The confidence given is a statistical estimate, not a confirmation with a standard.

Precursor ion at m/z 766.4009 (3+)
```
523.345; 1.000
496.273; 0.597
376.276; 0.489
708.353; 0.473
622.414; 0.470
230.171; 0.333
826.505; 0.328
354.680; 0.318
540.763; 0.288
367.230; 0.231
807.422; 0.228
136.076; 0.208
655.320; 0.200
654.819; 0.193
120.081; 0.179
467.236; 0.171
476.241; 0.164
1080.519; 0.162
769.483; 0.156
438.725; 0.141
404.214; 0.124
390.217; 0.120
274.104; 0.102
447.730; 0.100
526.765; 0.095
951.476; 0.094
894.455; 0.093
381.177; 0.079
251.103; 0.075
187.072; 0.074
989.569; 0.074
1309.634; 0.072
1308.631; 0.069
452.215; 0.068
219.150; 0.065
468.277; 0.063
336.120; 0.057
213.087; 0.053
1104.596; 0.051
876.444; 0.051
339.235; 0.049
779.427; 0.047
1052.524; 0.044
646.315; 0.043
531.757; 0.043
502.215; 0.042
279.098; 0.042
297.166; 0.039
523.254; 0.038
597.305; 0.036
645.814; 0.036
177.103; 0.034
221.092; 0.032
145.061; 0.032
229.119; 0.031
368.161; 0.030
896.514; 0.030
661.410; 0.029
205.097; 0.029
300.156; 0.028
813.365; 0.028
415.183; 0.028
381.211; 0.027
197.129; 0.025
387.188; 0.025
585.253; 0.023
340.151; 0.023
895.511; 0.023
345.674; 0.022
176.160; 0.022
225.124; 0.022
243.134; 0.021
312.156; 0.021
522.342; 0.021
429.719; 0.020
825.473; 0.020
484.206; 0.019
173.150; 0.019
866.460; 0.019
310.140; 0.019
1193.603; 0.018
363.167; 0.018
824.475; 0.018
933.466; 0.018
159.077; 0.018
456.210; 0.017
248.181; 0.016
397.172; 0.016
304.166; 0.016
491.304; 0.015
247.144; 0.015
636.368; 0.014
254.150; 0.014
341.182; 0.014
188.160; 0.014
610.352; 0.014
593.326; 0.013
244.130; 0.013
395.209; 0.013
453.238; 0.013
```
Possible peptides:
1) (+229.16)-HEPDVSGELDYGFVFK(+229.16) 99%
Mods: a TMT 6/10/11-plex tag on the N-terminus and a TMT 6/10/11-plex tag on K16 | Elemental formula: C101[13C]8H159N21[15N]2O31 | Calculated monoisotopic mass: 2296.1781 Da | Error: +1.2 ppm | Matched intensity: 90% | Taxon: Drosophila melanogaster | Precursor neutral mass: 2296.181 Da
Labelled peaks: Imm-F 120.081, Imm-Y 136.076, int SG 145.061, int GE-CO 159.077, int GF-CO 177.103, int GE 187.072, int GF 205.097, int PD 213.087, int FV-CO 219.150, int YG 221.092, int EL-H2O 225.124, int LD 229.119, tag ion 230.171, int EL 243.134, int VSG 244.130, int FV 247.144, int DY-CO 251.103, int SGE 274.104, int DY 279.098, b_3++ 297.166, int GEL 300.156, int GFV 304.166, int PDV 312.156, int DYG 336.120, a_1 339.235, b_4-H2O++ 345.674, b_4++ 354.680, b_1 367.230, int YGF 368.161, y_1 376.276, int SGEL 387.188, b_5-H2O++ 395.209, b_5++ 404.214, int GELD 415.183, b_6-H2O++ 438.725, b_6++ 447.730, int PDVSG 456.210, b_7-H2O++ 467.236, a_2 468.277, b_7++ 476.241, b_2 496.273, y_2 523.345, b_8-H2O++ 531.757, b_8++ 540.763, int PDVSGE 585.253, b_3 593.326, b_9++ 597.305, y_3 622.414, b_10-H2O++ 645.814, b_10-H2O++ iso1 646.315, b_10++ 654.819, b_10++ iso1 655.320, b_4 708.353, y_4 769.483, a_5 779.427, b_5 807.422, y_5 826.505, a_6 866.460, b_6-H2O 876.444, b_6 894.455, b_7-H2O 933.466, b_7 951.476, y_6 989.569, a_8 1052.524, b_8 1080.519, y_7 1104.596, b_9 1193.603, b_10 1308.631, b_10 iso1 1309.634

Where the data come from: The specimen is from Drosophila melanogaster. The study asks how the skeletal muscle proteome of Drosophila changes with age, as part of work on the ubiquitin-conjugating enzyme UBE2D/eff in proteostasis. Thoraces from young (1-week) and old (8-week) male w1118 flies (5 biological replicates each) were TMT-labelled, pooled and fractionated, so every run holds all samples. Experimental condition: run type: fraction series; strain: w1118; material: thorax (skeletal muscle), male; mixed conditions: age 1 week and 8 weeks; fraction: 14. The digesting enzyme was trypsin. Peptides were fragmented with HCD and the spectra were recorded on Orbitrap Fusion.